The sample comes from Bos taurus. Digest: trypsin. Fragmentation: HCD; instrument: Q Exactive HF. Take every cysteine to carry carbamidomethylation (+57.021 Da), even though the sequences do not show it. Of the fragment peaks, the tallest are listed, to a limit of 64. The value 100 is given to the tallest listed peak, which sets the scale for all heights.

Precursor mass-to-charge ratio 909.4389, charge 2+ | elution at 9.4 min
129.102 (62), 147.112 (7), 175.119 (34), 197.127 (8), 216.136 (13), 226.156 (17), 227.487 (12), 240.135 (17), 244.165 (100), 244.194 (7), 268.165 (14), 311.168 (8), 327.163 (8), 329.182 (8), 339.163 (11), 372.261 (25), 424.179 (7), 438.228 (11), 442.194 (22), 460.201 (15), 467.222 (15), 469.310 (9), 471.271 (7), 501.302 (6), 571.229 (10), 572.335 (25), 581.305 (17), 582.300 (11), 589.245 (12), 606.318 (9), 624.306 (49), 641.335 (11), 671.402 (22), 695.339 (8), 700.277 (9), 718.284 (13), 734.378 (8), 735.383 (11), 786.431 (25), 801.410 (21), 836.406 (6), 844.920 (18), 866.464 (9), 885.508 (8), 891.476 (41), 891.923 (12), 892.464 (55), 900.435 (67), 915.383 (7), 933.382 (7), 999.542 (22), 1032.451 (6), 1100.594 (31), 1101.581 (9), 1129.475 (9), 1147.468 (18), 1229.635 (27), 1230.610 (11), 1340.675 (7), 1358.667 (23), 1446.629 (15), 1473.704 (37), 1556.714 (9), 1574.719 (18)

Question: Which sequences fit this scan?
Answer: ESKDEETNVDVAEKPK (near certain, 99%)

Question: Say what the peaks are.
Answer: 147.112: y1; 244.165: y2; 372.261: y3; 501.302: y4; 572.335: y5; 671.402: y6; 786.431: y7; 885.508: y8; 999.542: y9; 1100.594: y10; 1229.635: y11; 1358.667: y12; 1473.704: y13; 801.410: y14 2+; 844.920: y15 2+; 460.201: b4; 589.245: b5; 718.284: b6; 933.382: b8; 1032.451: b9; 1147.468: b10; 1446.629: b13; 1574.719: b14; 129.102: y1-H2O; 226.156: y2-H2O; 606.318: y11-H2O 2+; 1340.675: y12-H2O; 836.406: y15-NH3 2+; 327.163: b3-H2O; 442.194: b4-H2O; 571.229: b5-H2O; 700.277: b6-H2O; 915.383: b8-H2O; 1129.475: b10-H2O; 1556.714: b14-H2O; 900.435: prec-H2O 2+; 311.168: internal-AEK-H2O; 329.182: internal-AEK

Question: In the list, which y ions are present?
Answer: y1, y2, y3, y4, y5, y6, y7, y8, y9, y10, y11, y12, y13, y14 and y15.

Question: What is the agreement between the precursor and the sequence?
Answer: m/z (calc) = 909.4418; error = -3.2 ppm.

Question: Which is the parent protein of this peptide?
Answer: Monocarboxylate transporter 1 (SLC16A1, Q3MHW6), residues 461 to 476.